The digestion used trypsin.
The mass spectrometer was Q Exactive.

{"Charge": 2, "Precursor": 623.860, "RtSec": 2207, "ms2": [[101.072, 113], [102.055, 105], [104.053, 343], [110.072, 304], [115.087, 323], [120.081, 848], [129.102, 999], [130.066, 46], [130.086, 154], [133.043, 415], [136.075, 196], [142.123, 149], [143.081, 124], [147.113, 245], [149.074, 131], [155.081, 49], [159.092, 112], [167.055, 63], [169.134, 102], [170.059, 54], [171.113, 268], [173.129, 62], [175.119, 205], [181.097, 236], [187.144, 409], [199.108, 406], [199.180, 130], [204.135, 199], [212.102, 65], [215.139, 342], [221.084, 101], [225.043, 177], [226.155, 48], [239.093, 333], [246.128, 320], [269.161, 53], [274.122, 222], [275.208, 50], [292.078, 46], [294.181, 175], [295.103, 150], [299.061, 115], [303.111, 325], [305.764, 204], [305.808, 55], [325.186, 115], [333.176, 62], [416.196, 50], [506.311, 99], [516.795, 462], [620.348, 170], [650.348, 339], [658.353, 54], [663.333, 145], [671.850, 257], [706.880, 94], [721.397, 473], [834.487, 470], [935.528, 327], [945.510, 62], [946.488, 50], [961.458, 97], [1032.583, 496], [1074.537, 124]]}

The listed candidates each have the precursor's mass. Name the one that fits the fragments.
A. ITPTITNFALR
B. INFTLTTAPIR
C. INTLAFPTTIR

Option A, ITPTITNFALR. The number of matched b and y ions is 9 for A, 1 for B and 2 for C.

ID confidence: 0.99
Peak identities: {"120.081": "imm. F", "175.119": "y1", "187.144": "a2", "215.139": "b2", "294.181": "b3-H2O", "506.311": "y4", "516.795": "y9^2", "620.348": "y5", "721.397": "y6", "834.487": "y7", "935.528": "y8", "1032.583": "y9"}